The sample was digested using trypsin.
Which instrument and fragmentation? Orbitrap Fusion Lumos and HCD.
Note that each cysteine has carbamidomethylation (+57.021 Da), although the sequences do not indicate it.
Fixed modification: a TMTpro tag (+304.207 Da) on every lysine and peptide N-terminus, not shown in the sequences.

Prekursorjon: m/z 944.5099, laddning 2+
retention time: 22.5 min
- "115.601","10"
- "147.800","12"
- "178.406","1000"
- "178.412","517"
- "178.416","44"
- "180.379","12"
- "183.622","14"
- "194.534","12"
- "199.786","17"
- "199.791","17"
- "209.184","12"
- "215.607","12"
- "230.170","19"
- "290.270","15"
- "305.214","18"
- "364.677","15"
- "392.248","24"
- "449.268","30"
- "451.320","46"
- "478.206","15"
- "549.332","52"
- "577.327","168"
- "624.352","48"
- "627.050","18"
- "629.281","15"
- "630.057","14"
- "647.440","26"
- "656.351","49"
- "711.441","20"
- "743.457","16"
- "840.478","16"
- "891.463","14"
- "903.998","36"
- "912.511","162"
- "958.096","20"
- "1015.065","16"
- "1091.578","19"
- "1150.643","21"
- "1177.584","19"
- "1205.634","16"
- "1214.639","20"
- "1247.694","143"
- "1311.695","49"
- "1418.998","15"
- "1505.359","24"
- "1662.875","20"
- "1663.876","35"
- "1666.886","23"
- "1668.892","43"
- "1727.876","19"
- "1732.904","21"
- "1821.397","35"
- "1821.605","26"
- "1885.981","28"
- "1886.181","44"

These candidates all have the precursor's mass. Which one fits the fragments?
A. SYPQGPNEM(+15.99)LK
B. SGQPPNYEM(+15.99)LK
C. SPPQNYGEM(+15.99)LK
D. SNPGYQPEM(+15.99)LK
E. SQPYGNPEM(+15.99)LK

B (SGQPPNYEM(+15.99)LK).

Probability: 99%
Matched peaks: 305.21 [cleaved tag] | 392.25 [b1] | 449.27 [b2] | 451.32 [y1] | 549.33 [a3] | 577.33 [b3] | 624.35 [y8-CH4SO(2+)] | 647.44 [y3-CH4SO] | 656.35 [y8(2+)] | 711.44 [y3] | 840.48 [y4] | 912.51 [precursor-CH4SO(2+)] | 1150.64 [y7-CH4SO] | 1177.58 [b8] | 1214.64 [y7] | 1247.69 [y8-CH4SO] | 1311.70 [y8]